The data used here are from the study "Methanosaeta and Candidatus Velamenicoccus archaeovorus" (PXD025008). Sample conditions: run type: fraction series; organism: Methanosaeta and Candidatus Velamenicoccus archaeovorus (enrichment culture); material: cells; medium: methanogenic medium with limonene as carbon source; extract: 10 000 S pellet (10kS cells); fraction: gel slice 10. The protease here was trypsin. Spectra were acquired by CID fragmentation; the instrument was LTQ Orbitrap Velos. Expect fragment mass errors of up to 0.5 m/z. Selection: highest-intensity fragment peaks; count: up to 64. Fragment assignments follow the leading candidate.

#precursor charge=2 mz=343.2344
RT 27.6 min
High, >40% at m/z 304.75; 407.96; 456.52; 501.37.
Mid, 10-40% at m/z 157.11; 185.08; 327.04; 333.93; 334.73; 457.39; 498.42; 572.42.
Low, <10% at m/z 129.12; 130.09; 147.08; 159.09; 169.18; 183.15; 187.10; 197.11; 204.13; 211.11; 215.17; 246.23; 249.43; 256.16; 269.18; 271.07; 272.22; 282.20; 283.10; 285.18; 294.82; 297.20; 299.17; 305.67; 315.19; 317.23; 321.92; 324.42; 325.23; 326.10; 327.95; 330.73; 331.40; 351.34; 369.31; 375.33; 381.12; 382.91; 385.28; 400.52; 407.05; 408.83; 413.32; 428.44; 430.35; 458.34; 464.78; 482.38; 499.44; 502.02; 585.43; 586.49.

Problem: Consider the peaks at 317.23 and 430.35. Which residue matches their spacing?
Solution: The two peaks differ by 113.12; this matches leucine or isoleucine (L/I), residue mass 113.08.

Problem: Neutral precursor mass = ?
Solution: 684.454 Da, found by subtracting 1.00728 from the m/z and multiplying the difference by 2.

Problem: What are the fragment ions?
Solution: 129.12 y1-H2O; 147.08 y1; 157.11 a2; 185.08 b2; 187.10 y2-NH3; 204.13 y2; 256.16 b3; 317.23 y3; 351.34 b4-H2O; 369.31 b4; 430.35 y4; 501.37 y5; 572.42 y6

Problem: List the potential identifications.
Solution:
#1 LAALIGK (0.85)
#2 IAALLGK (0.15)
These differ only by I and L, which have the same mass.

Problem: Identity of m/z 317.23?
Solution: m/z 317.23 is y3: the last 3 residues (IGK), charge 1+.

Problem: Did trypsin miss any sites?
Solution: Zero.

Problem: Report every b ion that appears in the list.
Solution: b2, b3 and b4.

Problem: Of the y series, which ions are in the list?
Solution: y1, y2, y3, y4, y5 and y6.